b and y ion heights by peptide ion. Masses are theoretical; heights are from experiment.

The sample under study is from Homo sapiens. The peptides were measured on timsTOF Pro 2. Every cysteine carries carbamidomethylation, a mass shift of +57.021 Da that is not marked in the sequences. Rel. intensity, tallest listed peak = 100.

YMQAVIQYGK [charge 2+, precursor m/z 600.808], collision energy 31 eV
1037.545 -- 58 (y(9)+)
997.481 -- 25 (b(8)+)
906.504 -- 71 (y(8)+)
778.446 -- 82 (y(7)+)
707.409 -- 73 (y(6)+)
706.359 -- 57 (b(6)+)
608.340 -- 100 (y(5)+)
593.275 -- 65 (b(5)+)
495.256 -- 69 (y(4)+)
494.207 -- 74 (b(4)+)
423.170 -- 90 (b(3)+)
367.198 -- 37 (y(3)+)
295.111 -- 49 (b(2)+)

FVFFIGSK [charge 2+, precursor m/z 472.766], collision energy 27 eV
797.456 -- 87 (y(7)+)
698.387 -- 100 (y(6)+)
551.319 -- 30 (y(5)+)
541.281 -- 54 (b(4)+)
404.250 -- 65 (y(4)+)
394.213 -- 45 (b(3)+)
291.166 -- 65 (y(3)+)
247.144 -- 42 (b(2)+)

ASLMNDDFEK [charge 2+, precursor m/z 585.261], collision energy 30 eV
1098.477 -- 75 (y(9)+)
1011.445 -- 100 (y(8)+)
898.361 -- 61 (y(7)+)
767.321 -- 79 (y(6)+)
538.251 -- 93 (y(4)+)

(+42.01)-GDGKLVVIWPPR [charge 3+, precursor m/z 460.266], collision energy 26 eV
824.488 -- 58 (b(8)+)
767.456 -- 84 (y(6)+)
711.404 -- 78 (b(7)+)
668.388 -- 100 (y(5)+)
640.380 -- 79 (y(11)++)
555.304 -- 96 (y(4)+)
412.747 -- 90 (b(8)++)

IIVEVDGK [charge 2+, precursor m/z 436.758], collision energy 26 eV
759.425 -- 32 (y(7)+)
669.382 -- 15 (b(6)+)
646.341 -- 100 (y(6)+)
547.272 -- 45 (y(5)+)
319.161 -- 31 (y(3)+)

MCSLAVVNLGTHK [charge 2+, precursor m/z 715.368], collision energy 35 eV
1138.658 -- 29 (y(11)+)
1051.626 -- 42 (y(10)+)
938.542 -- 68 (y(9)+)
867.505 -- 100 (y(8)+)
768.436 -- 70 (y(7)+)
669.368 -- 31 (y(6)+)
662.300 -- 35 (b(6)+)
555.325 -- 67 (y(5)+)
492.194 -- 49 (b(4)+)
442.241 -- 75 (y(4)+)
385.219 -- 57 (y(3)+)
379.110 -- 44 (b(3)+)

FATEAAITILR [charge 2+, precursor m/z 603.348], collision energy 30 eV
1058.620 -- 32 (y(10)+)
987.583 -- 40 (y(9)+)
886.536 -- 26 (y(8)+)
757.493 -- 92 (y(7)+)
704.361 -- 41 (b(7)+)
686.456 -- 99 (y(6)+)
615.419 -- 100 (y(5)+)
591.277 -- 67 (b(6)+)
520.240 -- 53 (b(5)+)
502.335 -- 38 (y(4)+)
449.203 -- 60 (b(4)+)
401.287 -- 32 (y(3)+)
320.160 -- 44 (b(3)+)
219.113 -- 53 (b(2)+)

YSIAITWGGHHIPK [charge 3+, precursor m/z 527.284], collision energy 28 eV
1216.659 -- 16 (y(11)+)
1145.621 -- 28 (y(10)+)
1086.537 -- 12 (b(10)+)
1032.537 -- 51 (y(9)+)
931.490 -- 36 (y(8)+)
835.435 -- 18 (b(7)+)
745.410 -- 40 (y(7)+)
708.891 -- 31 (y(13)++)
688.389 -- 27 (y(6)+)
665.375 -- 43 (y(12)++)
612.301 -- 29 (b(11)++)
608.833 -- 51 (y(11)++)
573.314 -- 100 (y(10)++)
516.772 -- 86 (y(9)++)
494.309 -- 63 (y(4)+)
466.248 -- 18 (y(8)++)
364.187 -- 40 (b(3)+)
357.250 -- 34 (y(3)+)
251.103 -- 27 (b(2)+)
244.166 -- 34 (y(2)+)

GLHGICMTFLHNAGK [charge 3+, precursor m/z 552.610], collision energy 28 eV
1178.545 -- 32 (y(10)+)
1130.549 -- 18 (b(10)+)
1017.464 -- 26 (b(9)+)
887.473 -- 75 (y(8)+)
870.396 -- 46 (b(8)+)
786.426 -- 26 (y(7)+)
769.348 -- 37 (b(7)+)
726.847 -- 74 (b(13)++)
674.829 -- 80 (y(12)++)
639.357 -- 38 (y(6)+)
638.308 -- 37 (b(6)+)
589.776 -- 46 (y(10)++)
526.273 -- 46 (y(5)+)
478.277 -- 61 (b(5)+)
435.702 -- 100 (b(8)++)
365.193 -- 31 (b(4)+)
308.172 -- 25 (b(3)+)
263.640 -- 36 (y(5)++)

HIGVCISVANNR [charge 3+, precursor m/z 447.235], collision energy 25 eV
937.492 -- 17 (b(9)+)
773.426 -- 18 (y(7)+)
767.387 -- 35 (b(7)+)
680.355 -- 13 (b(6)+)
660.342 -- 71 (y(6)+)
573.310 -- 77 (y(5)+)
567.271 -- 43 (b(5)+)
474.242 -- 100 (y(4)+)
407.240 -- 57 (b(4)+)
403.205 -- 17 (y(3)+)
308.172 -- 12 (b(3)+)
287.159 -- 28 (y(5)++)
251.150 -- 34 (b(2)+)